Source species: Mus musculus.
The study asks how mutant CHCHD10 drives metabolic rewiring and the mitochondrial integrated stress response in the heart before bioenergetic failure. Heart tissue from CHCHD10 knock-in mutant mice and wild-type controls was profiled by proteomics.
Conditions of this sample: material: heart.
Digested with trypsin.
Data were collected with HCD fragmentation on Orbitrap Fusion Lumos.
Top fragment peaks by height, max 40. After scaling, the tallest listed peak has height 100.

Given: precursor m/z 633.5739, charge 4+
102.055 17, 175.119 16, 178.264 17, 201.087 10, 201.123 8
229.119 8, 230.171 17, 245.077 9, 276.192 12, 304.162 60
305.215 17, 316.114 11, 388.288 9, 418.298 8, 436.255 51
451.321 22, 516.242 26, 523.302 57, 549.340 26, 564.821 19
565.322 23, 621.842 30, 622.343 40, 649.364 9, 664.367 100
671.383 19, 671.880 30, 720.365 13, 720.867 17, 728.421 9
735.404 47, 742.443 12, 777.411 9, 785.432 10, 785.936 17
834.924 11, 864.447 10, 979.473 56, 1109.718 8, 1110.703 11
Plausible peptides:
#1 [TMTpro]-MLDAEDIVNT[Phospho]PK[TMTpro]PDER (prob. 99%)
PTMs: a TMTpro tag on the N-terminus, phosphorylation on T10 and a TMTpro tag on K12; Backbone bonds with an ion: 11 of 15; Protein match: Alpha-actinin-2 (Actn2, Q9JI91); Precursor neutral mass: 2530.266 Da; Stretches of unproven order: V8-T10, P11-K12, P13-D14
Fragment annotation: 664.367: b3, 304.162: y2, 523.302: y6 2+, 979.473: b6, 436.255: b1, 735.404: b4, 622.343: y8-H3PO4 2+ isotope, 621.842: y8-H3PO4 2+, 671.880: y9-H3PO4 2+ isotope, 516.242: y4, 549.340: b2, 565.322: y7-H3PO4 2+ isotope, 564.821: y7-H3PO4 2+, 671.383: y9-H3PO4 2+, 720.867: y9 2+ isotope, 785.936: y11-H3PO4 2+ isotope, 305.215: tag ion, 102.055: imm. E, 175.119: y1, 720.365: y9 2+, 742.443: internal-PK[TMTpro]PD, 316.114: internal-DAE, 785.432: y11-H3PO4 2+, 864.447: b5, 201.087: internal-AE, 245.077: internal-ED, 201.123: internal-LD-CO, 229.119: internal-LD